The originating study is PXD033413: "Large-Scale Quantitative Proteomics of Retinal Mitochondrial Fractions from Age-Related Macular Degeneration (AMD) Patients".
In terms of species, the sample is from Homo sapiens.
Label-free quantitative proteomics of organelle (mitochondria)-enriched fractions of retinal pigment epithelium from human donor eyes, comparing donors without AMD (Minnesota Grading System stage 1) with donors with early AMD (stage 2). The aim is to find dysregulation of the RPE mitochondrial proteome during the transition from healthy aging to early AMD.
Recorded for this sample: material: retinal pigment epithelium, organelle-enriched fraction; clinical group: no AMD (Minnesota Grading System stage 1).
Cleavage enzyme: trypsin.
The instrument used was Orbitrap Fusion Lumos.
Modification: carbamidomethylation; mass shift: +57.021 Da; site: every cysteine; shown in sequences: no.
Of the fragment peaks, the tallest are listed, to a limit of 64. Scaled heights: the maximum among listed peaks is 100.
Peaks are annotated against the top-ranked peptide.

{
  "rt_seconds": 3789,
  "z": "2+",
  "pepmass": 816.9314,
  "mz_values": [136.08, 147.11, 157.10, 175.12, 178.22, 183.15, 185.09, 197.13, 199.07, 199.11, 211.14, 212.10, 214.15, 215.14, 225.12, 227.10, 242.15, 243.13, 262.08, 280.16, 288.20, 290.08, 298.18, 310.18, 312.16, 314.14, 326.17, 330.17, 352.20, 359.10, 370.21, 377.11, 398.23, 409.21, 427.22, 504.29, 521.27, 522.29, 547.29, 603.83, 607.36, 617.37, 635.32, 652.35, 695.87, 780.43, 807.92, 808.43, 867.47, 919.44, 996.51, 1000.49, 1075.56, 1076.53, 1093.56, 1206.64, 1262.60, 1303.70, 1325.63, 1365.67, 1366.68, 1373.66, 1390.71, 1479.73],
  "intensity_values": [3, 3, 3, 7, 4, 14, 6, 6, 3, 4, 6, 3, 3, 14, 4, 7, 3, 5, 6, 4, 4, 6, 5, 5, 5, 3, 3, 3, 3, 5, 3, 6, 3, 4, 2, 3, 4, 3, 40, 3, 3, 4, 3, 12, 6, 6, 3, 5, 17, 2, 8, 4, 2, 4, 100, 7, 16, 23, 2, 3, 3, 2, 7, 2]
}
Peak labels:
  175.12 y1+ +R
  504.29 y4+ +SNK
  617.37 y5+ +L
  780.43 y6+ +Y
  867.47 y7+ +S
  996.51 y8+ +E
  1093.56 y9+ +P
  547.29 y9++
  1206.64 y10+ +L
  603.83 y10++
  1303.70 y11+ +P
  652.35 y11++
  695.87 y12++ +S
  243.13 b2+ +EL
  330.17 b3+ +S
  427.22 b4+ +P
  1075.56 y9-H2O+
  1076.53 y9-NH3+
  225.12 b2-H2O+
  312.16 b3-H2O+
  409.21 b4-H2O+
  522.29 b5-H2O+
  215.14 a2+
  807.92 parent-H2O++
  157.10 int(SP-CO)
  183.15 int(PL-CO)
  185.09 int(SP)
  199.11 int(PE-CO)
  211.14 int(PL)
  227.10 int(PE)
  280.16 int(LSP-H2O)
  298.18 int(LSP)
  314.14 int(PES)
  136.08 immonium Y
  808.43 parent-H2O++ iso1
Sequence: ELSPLPESYLSNKR
Chance of being right: 0.99
Modifications: none | Precursor error: -2.2 ppm | Cleavages seen: 10 of 13 | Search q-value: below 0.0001 | Precursor neutral mass: 1631.848 Da